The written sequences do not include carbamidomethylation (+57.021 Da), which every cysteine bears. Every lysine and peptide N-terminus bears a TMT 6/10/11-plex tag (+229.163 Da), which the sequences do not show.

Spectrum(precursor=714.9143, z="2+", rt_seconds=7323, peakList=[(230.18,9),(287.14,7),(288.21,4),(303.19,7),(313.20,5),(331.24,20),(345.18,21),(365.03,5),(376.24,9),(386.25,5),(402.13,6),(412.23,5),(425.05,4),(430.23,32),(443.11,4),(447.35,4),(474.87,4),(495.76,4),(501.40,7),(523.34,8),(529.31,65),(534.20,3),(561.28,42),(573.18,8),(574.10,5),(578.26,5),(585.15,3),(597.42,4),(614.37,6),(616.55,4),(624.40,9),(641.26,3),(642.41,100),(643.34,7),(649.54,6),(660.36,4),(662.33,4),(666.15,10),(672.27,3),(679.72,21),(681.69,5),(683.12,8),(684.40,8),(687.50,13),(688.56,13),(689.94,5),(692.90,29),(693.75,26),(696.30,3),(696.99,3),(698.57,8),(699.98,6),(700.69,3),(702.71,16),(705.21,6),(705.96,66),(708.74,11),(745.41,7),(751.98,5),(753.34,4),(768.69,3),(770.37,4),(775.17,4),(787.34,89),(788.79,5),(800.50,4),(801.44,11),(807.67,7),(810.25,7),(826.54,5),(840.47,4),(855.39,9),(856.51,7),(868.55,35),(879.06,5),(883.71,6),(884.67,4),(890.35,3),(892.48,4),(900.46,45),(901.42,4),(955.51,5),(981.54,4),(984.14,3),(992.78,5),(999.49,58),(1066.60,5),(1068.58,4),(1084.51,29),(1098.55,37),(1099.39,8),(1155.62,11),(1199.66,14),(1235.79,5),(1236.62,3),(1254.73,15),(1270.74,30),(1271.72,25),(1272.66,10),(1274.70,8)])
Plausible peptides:
* TVVIPESEAVR 0.99
Formula: C60[13C]4H110N15[15N]O20
Precursor error: -3.2 ppm
Share of listed intensity explained: 58%
Bonds covered: 9 of 10
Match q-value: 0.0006
Species: Rattus norvegicus
Precursor neutral mass: 1427.814 Da
Stretches of unproven order: P5-E6
Matched peaks:
303.19 → a(1)
331.24 → b(1)
345.18 → y(3)
412.23 → b(2)-H2O
430.23 → b(2)
501.40 → a(3)
529.31 → b(3)
561.28 → y(5)
614.37 → a(4)
624.40 → b(4)-H2O
642.41 → b(4)
643.34 → b(4) isotope
672.27 → y(6)-H2O
705.96 → parent-H2O++
770.37 → y(7)-NH3
787.34 → y(7)
840.47 → a(6)
868.55 → b(6)
900.46 → y(8)
901.42 → y(8) isotope
955.51 → b(7)
981.54 → y(9)-H2O
999.49 → y(9)
1066.60 → b(8)-H2O
1084.51 → b(8)
1098.55 → y(10)
1099.39 → y(10) isotope
1155.62 → b(9)
1254.73 → b(10)

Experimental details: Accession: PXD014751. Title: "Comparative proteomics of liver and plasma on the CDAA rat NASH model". Origin (species): Rattus norvegicus. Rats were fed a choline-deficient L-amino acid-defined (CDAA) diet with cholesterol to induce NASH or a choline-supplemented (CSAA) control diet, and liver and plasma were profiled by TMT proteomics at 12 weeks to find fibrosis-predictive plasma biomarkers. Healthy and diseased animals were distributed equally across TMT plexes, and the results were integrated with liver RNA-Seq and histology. Conditions of this sample: strain: Han Wistar (RjHan:WI); time: 12 weeks on diet; diet: CDAA and CSAA animals mixed in one TMT plex. Digestion of the proteins employed trypsin. MS/MS on Orbitrap Fusion Lumos, fragmentation by CID. Fragment masses are of low resolution, good to about 0.5 m/z.